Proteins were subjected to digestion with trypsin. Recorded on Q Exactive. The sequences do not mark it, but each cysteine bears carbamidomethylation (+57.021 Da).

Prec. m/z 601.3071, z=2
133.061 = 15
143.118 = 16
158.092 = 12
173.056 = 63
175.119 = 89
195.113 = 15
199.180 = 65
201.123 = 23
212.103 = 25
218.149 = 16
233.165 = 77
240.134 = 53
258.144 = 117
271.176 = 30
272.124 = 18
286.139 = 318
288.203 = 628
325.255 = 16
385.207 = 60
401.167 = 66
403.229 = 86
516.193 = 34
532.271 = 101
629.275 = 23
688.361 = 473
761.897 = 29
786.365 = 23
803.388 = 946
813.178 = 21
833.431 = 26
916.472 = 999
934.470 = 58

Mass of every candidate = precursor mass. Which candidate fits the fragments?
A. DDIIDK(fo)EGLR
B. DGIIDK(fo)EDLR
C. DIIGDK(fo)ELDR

B

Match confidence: 90%
Identified fragments: y1-NH3 (158.092) | b2 (173.056) | y1 (175.119) | a3 (258.144) | y2-NH3 (271.176) | internal DK(fo) (272.124) | b3 (286.139) | y2 (288.203) | internal IDK(fo) (385.207) | internal DK(fo)E (401.167) | y3 (403.229) | internal DK(fo)ED (516.193) | y4 (532.271) | y5 (688.361) | y6-NH3 (786.365) | y6 (803.388) | y7 (916.472)